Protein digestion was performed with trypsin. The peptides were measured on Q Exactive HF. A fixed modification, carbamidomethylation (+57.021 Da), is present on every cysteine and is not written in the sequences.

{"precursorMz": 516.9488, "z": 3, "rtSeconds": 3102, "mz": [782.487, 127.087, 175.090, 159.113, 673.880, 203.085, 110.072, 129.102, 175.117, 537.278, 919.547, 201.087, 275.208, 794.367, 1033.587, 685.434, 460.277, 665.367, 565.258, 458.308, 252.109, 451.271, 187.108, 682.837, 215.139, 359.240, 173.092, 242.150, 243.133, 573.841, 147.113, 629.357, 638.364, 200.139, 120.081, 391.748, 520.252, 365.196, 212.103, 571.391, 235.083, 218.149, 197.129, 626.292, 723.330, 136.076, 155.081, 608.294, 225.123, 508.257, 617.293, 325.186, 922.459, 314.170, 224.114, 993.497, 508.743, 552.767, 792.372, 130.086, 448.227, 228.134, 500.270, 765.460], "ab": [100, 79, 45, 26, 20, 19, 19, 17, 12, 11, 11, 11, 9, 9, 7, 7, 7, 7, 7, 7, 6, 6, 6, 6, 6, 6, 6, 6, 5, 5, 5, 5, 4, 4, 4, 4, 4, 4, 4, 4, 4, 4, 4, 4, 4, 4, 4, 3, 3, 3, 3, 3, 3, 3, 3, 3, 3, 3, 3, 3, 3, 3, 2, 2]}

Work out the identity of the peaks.
y1 (175.117); y3 (359.240); y4 (458.308); y5 (571.391); y6 (685.434); y7 (782.487); y7++ (391.748); y8 (919.547); y8++ (460.277); y9 (1033.587); y10++ (573.841); y11++ (638.364); y12++ (673.880); b2 (203.085); y7-NH3 (765.460); y11-H2O++ (629.357); y12-NH3++ (665.367); a2 (175.090); int(AE-CO) (173.092); int(LN-CO) (200.139); int(AE) (201.087); int(PN) (212.103); int(EL-CO) (215.139); int(NH-CO) (224.114); int(EL-H2O) (225.123); int(LN) (228.134); int(EL) (243.133); int(NH) (252.109); int(AEL) (314.170); int(PNI) (325.186); int(LNH) (365.196); H immonium (110.072)

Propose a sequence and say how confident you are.
AMAELNHPNIVAIR (99%)
Likely also present: SVLEEAKADGADFAK, charge 3, m/z 517.59; its peaks: y1 (147.113); b2 (187.108); y2 (218.149); y7 (723.330); y8 (794.367); y9 (922.459); y10 (993.497)